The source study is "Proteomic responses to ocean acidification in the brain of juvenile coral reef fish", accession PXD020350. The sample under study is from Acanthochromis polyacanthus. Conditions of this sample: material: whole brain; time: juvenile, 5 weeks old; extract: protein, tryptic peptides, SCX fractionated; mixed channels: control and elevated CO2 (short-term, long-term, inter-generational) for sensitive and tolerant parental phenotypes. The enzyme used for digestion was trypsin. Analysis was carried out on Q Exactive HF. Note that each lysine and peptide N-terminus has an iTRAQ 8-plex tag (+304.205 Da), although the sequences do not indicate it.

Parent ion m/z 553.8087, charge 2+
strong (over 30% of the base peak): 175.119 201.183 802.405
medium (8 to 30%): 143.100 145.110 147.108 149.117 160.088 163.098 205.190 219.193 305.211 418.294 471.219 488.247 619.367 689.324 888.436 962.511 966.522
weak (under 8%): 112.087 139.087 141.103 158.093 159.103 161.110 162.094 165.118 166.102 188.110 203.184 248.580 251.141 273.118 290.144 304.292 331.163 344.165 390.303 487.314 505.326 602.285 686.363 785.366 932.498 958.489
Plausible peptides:
* LSNPTDR (confidence 99%)
Modifications: only the fixed ones
Monoisotopic mass: 1105.6034 Da
Precursor mass error: -0.5 ppm
Matched intensity: 43%
Cleavages seen: 5 of 6
Protein: VAMP (vesicle-associated membrane protein)-associated protein B and C (A0A3Q1EZH9)
Organism: Acanthochromis polyacanthus
Observed mass: 1105.603 Da
Annotation: 175.119 (y1), 290.144 (y2), 488.247 (y4), 602.285 (y5), 689.324 (y6), 418.294 (b1), 505.326 (b2), 619.367 (b3), 932.498 (b6), 158.093 (y1-17), 273.118 (y2-17), 471.219 (y4-17), 487.314 (b2-18), 390.303 (a1), 112.087 (imm. R-17), 305.211 (whole tag)